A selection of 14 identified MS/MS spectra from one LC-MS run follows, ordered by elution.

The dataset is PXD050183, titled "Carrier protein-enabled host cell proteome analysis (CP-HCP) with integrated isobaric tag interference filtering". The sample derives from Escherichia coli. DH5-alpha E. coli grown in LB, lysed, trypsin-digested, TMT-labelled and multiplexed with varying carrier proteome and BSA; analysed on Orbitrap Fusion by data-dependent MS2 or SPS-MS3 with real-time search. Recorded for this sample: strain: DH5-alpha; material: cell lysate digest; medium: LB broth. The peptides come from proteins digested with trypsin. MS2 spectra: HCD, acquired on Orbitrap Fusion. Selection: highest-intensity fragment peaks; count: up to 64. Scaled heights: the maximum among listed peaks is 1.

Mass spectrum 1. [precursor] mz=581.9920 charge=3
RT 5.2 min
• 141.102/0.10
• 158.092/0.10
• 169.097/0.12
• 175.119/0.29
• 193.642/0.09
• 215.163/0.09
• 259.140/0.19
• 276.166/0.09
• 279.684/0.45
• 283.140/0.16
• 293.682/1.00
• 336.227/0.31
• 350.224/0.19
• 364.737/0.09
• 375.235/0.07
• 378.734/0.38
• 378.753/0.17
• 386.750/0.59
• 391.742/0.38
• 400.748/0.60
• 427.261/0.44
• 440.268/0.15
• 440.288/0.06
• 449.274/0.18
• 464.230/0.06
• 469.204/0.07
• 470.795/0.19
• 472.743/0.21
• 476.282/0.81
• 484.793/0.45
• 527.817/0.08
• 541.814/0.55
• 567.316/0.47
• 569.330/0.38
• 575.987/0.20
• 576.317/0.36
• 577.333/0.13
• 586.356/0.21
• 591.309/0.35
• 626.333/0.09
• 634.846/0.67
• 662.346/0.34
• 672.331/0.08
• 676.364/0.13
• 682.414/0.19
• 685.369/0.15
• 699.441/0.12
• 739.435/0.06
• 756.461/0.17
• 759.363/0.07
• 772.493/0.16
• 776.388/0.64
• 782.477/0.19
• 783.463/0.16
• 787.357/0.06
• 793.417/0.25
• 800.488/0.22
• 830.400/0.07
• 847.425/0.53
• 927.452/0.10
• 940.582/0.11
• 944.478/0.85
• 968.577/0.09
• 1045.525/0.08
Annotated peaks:
175.119 y1+
276.166 y2+
375.235 y3+
476.282 y4+
591.309 y5+
662.346 y6+
776.388 y7+
847.425 y8+
944.478 y9+
472.743 y9++
1045.525 y10+
193.642 b1++
586.356 b3+
293.682 b3++
699.441 b4+
350.224 b4++
800.488 b5+
400.748 b5++
449.274 b6++
968.577 b7+
484.793 b7++
541.814 b8++
577.333 b9++
634.846 b10++
685.369 b11++
158.092 y1-NH3+
259.140 y2-NH3+
759.363 y7-NH3+
830.400 y8-NH3+
927.452 y9-NH3+
464.230 y9-NH3++
440.288 b2-NH3+
569.330 b3-NH3+
682.414 b4-NH3+
782.477 b5-H2O+
783.463 b5-NH3+
391.742 b5-H2O++
440.268 b6-H2O++
626.333 b10-NH3++
676.364 b11-H2O++
772.493 a5+
940.582 a7+
575.987 parent-H2O+++
576.317 parent-NH3+++
141.102 internal PA-CO
169.097 internal PA
283.140 internal PAN
469.204 internal PANAD
Sequences that fit:
1) (tmt)-RAEITPANADTVTR, probability 0.99

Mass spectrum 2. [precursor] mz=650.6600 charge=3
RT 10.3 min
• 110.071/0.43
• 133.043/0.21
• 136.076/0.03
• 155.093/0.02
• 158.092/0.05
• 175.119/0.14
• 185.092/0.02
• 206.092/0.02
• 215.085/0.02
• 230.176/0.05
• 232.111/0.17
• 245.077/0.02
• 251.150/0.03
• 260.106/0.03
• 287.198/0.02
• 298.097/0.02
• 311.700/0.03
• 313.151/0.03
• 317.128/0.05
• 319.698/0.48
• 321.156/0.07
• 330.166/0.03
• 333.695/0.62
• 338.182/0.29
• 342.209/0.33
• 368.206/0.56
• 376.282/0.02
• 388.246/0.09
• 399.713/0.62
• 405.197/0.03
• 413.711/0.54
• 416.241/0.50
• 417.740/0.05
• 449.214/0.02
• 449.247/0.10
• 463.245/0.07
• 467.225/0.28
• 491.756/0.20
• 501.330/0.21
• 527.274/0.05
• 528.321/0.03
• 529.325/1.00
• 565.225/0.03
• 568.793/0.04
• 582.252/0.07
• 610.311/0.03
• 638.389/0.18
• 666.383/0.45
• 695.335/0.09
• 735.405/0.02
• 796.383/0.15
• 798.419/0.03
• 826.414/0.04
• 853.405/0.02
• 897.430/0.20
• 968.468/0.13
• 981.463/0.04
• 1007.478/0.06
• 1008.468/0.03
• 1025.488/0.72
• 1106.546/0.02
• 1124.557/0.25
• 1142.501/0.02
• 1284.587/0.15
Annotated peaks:
175.119 y1+
338.182 y2+
467.225 y3+
582.252 y4+
695.335 y5+
796.383 y6+
897.430 y7+
449.214 y7++
968.468 y8+
1025.488 y9+
1124.557 y10+
1284.587 y11+
529.325 b3+
666.383 b4+
333.695 b4++
826.414 b5+
413.711 b5++
463.245 b6++
491.756 b7++
527.274 b8++
158.092 y1-NH3+
321.156 y2-NH3+
565.225 y4-NH3+
1007.478 y9-H2O+
1008.468 y9-NH3+
1106.546 y10-H2O+
568.793 b9-H2O++
501.330 a3+
232.111 internal C(cam)V-CO
245.077 internal DE
251.150 internal LH
260.106 internal C(cam)V
298.097 internal HC(cam)
317.128 internal C(cam)VG
330.166 internal TLD
110.071 Imm-H
133.043 Imm-C(cam)
136.076 Imm-Y
Sequences that fit:
1) (tmt)-GELHC(cam)VGATTLDEYR, probability 0.99

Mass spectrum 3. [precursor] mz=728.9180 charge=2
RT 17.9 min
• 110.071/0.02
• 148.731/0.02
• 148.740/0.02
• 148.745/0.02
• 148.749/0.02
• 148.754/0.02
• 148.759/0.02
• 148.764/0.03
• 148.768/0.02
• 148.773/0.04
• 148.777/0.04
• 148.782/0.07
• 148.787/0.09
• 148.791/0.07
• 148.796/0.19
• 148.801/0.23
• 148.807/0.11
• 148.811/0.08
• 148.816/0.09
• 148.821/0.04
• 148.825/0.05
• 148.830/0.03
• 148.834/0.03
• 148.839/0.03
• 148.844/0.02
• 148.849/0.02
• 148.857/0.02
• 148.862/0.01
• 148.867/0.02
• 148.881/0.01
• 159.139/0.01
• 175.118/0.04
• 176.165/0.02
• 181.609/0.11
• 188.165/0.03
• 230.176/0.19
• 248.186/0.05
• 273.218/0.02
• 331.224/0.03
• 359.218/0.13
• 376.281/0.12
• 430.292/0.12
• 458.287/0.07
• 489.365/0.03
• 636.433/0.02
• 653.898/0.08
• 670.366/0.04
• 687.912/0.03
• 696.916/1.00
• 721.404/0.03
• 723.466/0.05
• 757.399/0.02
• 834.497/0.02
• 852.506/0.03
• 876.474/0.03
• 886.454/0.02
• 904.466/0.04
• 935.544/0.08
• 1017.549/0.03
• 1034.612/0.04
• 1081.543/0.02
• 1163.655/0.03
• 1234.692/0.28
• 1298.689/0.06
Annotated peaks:
376.281 y1+
489.365 y2+
636.433 y3+
723.466 y4+
852.506 y5+
359.218 b1+
458.287 b2+
1081.543 b7+
834.497 y5-H2O+
935.544 y6-CH4SO+
1034.612 y7-CH4SO+
670.366 b4-CH4SO+
757.399 b5-CH4SO+
904.466 b6-CH4SO+
1017.549 b7-CH4SO+
331.224 a1+
430.292 a2+
696.916 parent-CH4SO++
Sequences that fit:
1) (tmt)-EVM(ox)ESFIK(tmt), probability 0.90

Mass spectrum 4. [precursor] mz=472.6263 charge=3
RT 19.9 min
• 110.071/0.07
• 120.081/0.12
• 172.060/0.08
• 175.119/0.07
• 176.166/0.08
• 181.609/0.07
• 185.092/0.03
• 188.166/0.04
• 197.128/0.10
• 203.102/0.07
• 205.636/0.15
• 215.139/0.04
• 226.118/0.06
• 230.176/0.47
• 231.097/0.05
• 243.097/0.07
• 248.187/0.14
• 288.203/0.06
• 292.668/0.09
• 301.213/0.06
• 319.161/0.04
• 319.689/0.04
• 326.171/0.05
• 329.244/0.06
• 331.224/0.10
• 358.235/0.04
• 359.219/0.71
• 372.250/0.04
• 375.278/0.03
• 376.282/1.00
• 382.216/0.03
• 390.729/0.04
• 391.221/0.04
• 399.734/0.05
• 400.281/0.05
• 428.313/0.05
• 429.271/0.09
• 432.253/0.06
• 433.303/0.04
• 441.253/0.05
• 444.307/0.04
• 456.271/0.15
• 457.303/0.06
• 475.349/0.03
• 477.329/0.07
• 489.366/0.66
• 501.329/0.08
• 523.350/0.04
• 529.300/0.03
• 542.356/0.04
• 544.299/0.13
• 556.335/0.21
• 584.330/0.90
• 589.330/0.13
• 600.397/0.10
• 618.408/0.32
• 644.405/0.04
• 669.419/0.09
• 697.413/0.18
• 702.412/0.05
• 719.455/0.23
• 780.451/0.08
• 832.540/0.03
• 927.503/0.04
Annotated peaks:
376.282 y1+
489.366 y2+
618.408 y3+
719.455 y4+
832.540 y5+
359.219 b1+
456.271 b2+
584.330 b3+
697.413 b4+
927.503 b6+
600.397 y3-H2O+
780.451 b5-H2O+
331.224 a1+
556.335 a3+
669.419 a4+
215.139 internal LT
Sequences that fit:
1) (tmt)-EPQLTELK(tmt), probability 0.99

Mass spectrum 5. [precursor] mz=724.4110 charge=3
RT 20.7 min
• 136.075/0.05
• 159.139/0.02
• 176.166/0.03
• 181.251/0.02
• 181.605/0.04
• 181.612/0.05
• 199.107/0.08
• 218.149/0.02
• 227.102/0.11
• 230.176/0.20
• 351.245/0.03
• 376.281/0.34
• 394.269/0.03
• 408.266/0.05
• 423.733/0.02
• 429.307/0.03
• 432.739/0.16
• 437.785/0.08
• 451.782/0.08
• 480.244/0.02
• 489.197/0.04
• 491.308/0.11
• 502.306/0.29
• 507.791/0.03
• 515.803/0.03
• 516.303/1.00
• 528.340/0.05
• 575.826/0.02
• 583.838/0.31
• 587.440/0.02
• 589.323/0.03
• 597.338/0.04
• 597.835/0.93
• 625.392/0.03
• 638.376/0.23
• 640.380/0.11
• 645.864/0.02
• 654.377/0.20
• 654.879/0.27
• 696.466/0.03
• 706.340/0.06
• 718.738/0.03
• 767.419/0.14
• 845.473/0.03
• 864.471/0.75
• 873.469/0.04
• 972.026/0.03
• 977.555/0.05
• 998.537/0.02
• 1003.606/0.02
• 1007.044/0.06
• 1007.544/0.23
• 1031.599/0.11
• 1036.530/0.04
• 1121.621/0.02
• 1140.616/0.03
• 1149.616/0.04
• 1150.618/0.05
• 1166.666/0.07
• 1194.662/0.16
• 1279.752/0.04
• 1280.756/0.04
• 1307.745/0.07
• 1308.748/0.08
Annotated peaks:
376.281 y1+
491.308 y2+
638.376 y3+
767.419 y4+
864.471 y5+
432.739 y5++
977.555 y6+
1140.616 y7+
587.440 b1+
351.245 b2++
408.266 b3++
451.782 b4++
1031.599 b5+
516.303 b5++
1194.662 b6+
597.835 b6++
1307.745 b7+
654.377 b7++
423.733 y5-H2O++
507.791 b5-NH3++
589.323 b6-NH3++
645.864 b7-NH3++
1003.606 a5+
1166.666 a6+
1279.752 a7+
718.738 parent-NH3+++
136.075 Imm-Y
654.879 b7++ 13C
1280.756 a7+ 13C
1308.748 b7+ 13C
Sequences that fit:
1) (tmt)-K(tmt)NNSEYIPEFDK(tmt), probability 0.99

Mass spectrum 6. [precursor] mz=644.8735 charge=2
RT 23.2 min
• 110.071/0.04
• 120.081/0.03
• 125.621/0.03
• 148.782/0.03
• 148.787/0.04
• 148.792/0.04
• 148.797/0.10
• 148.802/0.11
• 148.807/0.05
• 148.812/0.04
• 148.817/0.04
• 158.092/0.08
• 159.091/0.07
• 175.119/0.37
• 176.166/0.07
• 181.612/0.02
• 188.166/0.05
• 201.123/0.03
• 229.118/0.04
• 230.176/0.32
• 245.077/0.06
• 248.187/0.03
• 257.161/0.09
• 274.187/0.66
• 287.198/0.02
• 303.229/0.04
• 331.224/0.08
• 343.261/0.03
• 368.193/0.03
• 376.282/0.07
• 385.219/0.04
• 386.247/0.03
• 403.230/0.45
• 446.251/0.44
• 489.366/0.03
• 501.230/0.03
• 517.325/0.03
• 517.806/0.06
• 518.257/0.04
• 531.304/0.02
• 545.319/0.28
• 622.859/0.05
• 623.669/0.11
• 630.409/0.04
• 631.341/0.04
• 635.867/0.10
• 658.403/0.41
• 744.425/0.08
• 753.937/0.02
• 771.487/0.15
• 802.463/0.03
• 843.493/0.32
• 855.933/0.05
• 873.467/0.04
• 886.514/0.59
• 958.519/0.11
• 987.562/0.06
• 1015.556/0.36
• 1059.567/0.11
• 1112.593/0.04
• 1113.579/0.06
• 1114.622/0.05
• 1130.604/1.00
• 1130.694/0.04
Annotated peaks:
175.119 y1+
274.187 y2+
403.230 y3+
518.257 y4+
631.341 y5+
744.425 y6+
843.493 y7+
958.519 y8+
331.224 b1+
446.251 b2+
545.319 b3+
658.403 b4+
771.487 b5+
886.514 b6+
1015.556 b7+
1114.622 b8+
158.092 y1-NH3+
257.161 y2-NH3+
385.219 y3-H2O+
501.230 y4-NH3+
517.325 a3+
987.562 a7+
635.867 parent-H2O++
201.123 internal ID-CO
229.118 internal ID
245.077 internal DE
Sequences that fit:
1) (tmt)-TDVLIDEVR, probability 0.99

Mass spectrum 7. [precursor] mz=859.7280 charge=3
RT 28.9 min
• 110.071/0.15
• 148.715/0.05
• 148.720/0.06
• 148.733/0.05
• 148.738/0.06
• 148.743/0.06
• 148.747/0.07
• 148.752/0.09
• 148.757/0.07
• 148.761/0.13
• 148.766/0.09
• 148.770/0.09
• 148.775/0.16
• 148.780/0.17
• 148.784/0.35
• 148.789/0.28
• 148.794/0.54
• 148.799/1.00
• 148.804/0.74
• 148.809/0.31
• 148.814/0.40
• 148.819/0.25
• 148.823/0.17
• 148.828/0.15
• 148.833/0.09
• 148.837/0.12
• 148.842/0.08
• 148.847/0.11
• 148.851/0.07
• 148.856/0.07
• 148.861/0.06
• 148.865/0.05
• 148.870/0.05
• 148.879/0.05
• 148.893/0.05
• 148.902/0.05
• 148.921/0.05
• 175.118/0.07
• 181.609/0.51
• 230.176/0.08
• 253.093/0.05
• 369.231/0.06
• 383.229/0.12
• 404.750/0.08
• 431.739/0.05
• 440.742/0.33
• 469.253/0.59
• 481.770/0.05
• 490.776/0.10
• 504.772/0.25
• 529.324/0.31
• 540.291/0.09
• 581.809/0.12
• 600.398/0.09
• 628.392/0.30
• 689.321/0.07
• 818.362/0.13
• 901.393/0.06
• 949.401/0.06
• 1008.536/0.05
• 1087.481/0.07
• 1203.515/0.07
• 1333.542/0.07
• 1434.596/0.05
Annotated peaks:
175.118 y1+
689.321 y5+
818.362 y6+
949.401 y7+
529.324 b3+
628.392 b4+
383.229 b5++
440.742 b6++
469.253 b7++
1008.536 b8+
504.772 b8++
540.291 b9++
1434.596 y11-CH4SO+
431.739 b6-H2O++
581.809 b10-H2O++
600.398 a4+
110.071 Imm-H
Sequences that fit:
1) (tmt)-IGEVHDGAATM(ox)DWMEQEQER, probability 0.85
2) (tmt)-IGEVHDGAATMDWM(ox)EQEQER, probability 0.10

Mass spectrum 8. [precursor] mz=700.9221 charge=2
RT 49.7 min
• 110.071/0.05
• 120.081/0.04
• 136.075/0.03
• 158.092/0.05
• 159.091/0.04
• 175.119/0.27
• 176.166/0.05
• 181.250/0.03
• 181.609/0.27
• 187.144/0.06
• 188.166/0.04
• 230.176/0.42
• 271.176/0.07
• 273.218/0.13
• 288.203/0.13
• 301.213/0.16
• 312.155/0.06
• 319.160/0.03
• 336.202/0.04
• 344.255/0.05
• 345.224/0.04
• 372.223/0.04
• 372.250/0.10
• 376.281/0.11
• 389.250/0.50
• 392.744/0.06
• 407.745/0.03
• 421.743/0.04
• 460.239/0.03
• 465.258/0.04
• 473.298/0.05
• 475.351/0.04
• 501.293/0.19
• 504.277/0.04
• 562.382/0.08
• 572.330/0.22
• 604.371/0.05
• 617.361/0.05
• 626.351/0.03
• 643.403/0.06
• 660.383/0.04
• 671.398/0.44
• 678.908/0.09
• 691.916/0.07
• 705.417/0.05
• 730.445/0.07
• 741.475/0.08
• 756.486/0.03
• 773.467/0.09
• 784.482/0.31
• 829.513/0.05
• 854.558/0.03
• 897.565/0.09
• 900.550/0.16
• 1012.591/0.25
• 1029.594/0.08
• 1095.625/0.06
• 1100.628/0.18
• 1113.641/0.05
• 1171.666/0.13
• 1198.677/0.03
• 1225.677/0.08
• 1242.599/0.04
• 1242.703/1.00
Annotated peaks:
175.119 y1+
288.203 y2+
389.250 y3+
504.277 y4+
617.361 y5+
730.445 y6+
829.513 y7+
900.550 y8+
1029.594 y9+
1100.628 y10+
301.213 b1+
372.250 b2+
501.293 b3+
572.330 b4+
671.398 b5+
784.482 b6+
897.565 b7+
1012.591 b8+
1113.641 b9+
158.092 y1-NH3+
271.176 y2-NH3+
372.223 y3-NH3+
1095.625 b9-H2O+
344.255 a2+
473.298 a3+
756.486 a6+
691.916 parent-H2O++
Sequences that fit:
1) (tmt)-AAEAVIIDTIR, probability 0.99

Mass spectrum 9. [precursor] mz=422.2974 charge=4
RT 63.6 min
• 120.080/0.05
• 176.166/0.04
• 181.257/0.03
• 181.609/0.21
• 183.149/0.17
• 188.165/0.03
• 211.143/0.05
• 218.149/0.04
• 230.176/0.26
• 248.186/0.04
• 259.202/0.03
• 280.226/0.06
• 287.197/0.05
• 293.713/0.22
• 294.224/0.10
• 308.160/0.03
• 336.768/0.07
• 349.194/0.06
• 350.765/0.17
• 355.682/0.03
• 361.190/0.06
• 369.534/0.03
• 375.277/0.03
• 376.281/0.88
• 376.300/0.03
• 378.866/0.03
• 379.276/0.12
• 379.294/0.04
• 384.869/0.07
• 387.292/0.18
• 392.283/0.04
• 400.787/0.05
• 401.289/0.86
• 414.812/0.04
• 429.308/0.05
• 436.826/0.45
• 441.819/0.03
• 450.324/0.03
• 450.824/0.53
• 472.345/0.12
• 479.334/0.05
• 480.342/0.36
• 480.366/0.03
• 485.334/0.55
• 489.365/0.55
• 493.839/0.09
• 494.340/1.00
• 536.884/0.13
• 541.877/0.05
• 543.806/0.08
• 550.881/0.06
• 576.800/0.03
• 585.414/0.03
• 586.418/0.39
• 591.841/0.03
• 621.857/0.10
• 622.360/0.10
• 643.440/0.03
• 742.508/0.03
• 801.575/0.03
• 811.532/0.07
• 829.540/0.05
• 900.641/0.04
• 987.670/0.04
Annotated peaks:
376.281 y1+
489.365 y2+
586.418 y3+
293.713 y3++
493.839 y7++
294.224 b1++
350.765 b2++
801.575 b3+
401.289 b3++
900.641 b4+
450.824 b4++
987.670 b5+
494.340 b5++
550.881 b6++
472.345 y2-NH3+
392.283 b3-H2O++
441.819 b4-H2O++
485.334 b5-H2O++
541.877 b6-H2O++
Sequences that fit:
1) (tmt)-K(tmt)ITVSIPLK(tmt), probability 0.99

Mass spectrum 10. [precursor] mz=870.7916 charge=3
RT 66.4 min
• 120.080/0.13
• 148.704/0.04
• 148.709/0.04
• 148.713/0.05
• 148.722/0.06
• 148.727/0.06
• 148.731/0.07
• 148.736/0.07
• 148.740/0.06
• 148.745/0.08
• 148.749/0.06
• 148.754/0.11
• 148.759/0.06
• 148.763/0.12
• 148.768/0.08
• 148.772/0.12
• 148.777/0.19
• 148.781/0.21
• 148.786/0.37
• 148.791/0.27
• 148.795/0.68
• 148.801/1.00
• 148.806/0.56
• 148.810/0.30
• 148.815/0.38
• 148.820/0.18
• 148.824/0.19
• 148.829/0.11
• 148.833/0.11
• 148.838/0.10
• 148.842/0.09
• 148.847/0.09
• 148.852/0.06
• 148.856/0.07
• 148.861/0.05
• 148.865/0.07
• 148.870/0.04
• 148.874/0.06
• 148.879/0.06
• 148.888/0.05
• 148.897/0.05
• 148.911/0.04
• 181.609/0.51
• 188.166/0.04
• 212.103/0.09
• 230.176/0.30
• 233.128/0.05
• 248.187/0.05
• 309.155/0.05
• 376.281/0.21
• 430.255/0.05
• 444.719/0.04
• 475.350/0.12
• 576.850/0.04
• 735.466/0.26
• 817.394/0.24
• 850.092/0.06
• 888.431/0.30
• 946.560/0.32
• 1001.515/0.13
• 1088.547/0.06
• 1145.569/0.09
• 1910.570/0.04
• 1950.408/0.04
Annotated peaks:
376.281 y1+
475.350 y2+
735.466 y4+
946.560 y6+
430.255 b2+
817.394 b7+
888.431 b8+
1001.515 b9+
1088.547 b10+
1145.569 b11+
120.080 Imm-F
Sequences that fit:
1) (tmt)-AEGGTGDAISGFEGSVPNPYVK(tmt), probability 0.90

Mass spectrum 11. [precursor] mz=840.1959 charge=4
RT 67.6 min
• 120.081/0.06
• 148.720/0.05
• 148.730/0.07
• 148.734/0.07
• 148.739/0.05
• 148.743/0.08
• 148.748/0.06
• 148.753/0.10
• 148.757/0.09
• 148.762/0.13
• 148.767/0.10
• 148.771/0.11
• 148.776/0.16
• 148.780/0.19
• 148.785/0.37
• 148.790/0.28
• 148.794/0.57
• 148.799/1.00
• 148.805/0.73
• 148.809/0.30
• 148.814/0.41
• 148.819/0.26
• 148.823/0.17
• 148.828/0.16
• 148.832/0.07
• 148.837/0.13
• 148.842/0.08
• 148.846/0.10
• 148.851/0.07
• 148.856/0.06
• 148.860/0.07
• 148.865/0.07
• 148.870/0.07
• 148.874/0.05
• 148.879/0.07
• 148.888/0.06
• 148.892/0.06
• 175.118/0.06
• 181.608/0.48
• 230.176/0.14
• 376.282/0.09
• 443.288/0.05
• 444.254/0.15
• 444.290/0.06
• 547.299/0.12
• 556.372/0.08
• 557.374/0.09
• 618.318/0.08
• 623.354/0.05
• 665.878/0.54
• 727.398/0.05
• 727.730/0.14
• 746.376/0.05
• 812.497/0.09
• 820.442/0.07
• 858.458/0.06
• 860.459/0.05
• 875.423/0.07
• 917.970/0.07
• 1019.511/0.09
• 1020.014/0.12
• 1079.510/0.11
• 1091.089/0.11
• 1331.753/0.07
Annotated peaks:
175.118 y1+
618.318 y6+
746.376 y7+
875.423 y8+
1079.510 y10+
858.458 b5+
665.878 b7++
444.254 b7+++
820.442 b10++
547.299 b10+++
727.398 b16+++
120.081 Imm-F
Sequences that fit:
1) (tmt)-EDRLDK(tmt)DPPDLIAGADVGFEQGGEVTR, probability 0.90

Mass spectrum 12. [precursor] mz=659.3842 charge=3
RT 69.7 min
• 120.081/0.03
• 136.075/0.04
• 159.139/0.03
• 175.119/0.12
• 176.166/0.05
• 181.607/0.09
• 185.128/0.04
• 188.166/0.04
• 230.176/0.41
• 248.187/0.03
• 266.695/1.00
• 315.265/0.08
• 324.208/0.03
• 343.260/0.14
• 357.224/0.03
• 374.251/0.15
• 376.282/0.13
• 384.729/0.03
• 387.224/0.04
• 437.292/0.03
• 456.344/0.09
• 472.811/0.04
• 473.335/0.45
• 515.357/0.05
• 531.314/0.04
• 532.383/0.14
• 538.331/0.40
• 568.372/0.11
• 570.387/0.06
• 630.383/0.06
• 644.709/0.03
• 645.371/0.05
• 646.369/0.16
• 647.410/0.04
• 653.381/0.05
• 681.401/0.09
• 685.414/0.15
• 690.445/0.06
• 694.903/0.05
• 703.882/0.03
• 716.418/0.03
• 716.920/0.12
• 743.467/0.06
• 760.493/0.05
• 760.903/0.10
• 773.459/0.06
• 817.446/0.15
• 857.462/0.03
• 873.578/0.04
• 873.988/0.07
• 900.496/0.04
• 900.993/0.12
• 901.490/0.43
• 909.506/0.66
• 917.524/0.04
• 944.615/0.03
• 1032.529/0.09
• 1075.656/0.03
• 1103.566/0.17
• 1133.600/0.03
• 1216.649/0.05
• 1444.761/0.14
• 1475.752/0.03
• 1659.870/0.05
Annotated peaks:
175.119 y1+
532.383 y2+
266.695 y2++
647.410 y3+
324.208 y3++
760.493 y4+
873.578 y5+
437.292 y5++
944.615 y6+
472.811 y6++
1075.656 y7+
538.331 y7++
646.369 y9++
703.882 y10++
760.903 y11++
817.446 y12++
343.260 b1+
456.344 b2+
570.387 b3+
685.414 b4+
901.490 b6+
1032.529 b7+
1103.566 b8+
1216.649 b9+
1444.761 b11+
515.357 y2-NH3+
630.383 y3-NH3+
743.467 y4-NH3+
315.265 a1+
653.381 parent-H2O+++
185.128 internal AI
Sequences that fit:
1) (tmt)-LLNDTDMAIIDK(tmt)R, probability 0.99

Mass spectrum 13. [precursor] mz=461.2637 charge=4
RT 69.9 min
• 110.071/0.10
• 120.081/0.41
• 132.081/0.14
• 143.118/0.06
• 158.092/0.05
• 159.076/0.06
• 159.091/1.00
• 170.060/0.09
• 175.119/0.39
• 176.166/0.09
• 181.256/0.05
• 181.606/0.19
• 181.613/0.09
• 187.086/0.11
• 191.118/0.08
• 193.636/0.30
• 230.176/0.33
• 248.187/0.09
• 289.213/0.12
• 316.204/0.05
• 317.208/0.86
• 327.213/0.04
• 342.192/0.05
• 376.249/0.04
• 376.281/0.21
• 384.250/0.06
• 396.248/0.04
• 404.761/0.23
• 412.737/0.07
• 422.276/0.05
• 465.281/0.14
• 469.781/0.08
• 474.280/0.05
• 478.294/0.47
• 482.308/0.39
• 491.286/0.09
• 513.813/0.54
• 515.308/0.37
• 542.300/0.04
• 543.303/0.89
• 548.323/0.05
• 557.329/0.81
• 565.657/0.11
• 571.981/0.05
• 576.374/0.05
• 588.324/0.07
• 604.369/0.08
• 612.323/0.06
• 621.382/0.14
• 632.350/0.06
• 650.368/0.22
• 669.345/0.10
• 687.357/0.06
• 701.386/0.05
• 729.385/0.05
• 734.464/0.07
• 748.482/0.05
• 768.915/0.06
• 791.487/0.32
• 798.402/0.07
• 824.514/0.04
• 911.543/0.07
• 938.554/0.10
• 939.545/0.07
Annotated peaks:
175.119 y1+
482.308 y4+
376.249 y6++
404.761 y7++
478.294 y8++
513.813 y9++
557.329 y10++
650.368 y11++
158.092 y1-NH3+
465.281 y4-NH3+
621.382 y5-NH3+
734.464 y6-NH3+
791.487 y7-NH3+
938.554 y8-NH3+
469.781 y8-NH3++
548.323 y10-H2O++
396.248 b2-H2O+
798.402 b5-H2O+
768.915 b12-H2O++
159.076 internal SA
327.213 internal GIR
474.280 internal FGIR
120.081 Imm-F
159.091 Imm-W
Sequences that fit:
1) (tmt)-SPEWSAFGIRPPLR, probability 0.99

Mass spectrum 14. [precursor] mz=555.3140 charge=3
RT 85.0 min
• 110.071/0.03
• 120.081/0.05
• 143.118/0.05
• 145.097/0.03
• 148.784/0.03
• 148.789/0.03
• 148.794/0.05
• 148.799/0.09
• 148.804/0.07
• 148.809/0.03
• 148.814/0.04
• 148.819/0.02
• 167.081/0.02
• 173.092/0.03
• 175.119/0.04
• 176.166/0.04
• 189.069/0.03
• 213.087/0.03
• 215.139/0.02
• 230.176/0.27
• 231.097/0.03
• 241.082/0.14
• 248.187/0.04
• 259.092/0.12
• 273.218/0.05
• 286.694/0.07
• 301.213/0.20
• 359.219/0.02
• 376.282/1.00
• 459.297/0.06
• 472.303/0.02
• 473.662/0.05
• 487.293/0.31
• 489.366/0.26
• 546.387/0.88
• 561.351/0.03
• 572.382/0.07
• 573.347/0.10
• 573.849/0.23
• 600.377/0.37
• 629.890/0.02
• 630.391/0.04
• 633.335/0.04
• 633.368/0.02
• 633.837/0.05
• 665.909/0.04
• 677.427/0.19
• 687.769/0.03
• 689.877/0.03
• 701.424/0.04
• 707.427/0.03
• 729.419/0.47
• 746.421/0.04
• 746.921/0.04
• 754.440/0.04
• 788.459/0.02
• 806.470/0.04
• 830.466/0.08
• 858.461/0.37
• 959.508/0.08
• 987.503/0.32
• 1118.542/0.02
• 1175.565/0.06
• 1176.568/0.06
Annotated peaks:
376.282 y1+
489.366 y2+
546.387 y3+
677.427 y4+
806.470 y5+
301.213 b1+
487.293 b2+
600.377 b3+
729.419 b4+
858.461 b5+
987.503 b6+
1118.542 b7+
1175.565 b8+
788.459 y5-H2O+
273.218 a1+
459.297 a2+
572.382 a3+
701.424 a4+
830.466 a5+
959.508 a6+
189.069 internal MG
231.097 internal EE-CO
241.082 internal EE-H2O
259.092 internal EE
1176.568 b8+ 13C
Sequences that fit:
1) (tmt)-AWLEEEMGIK(tmt), probability 0.99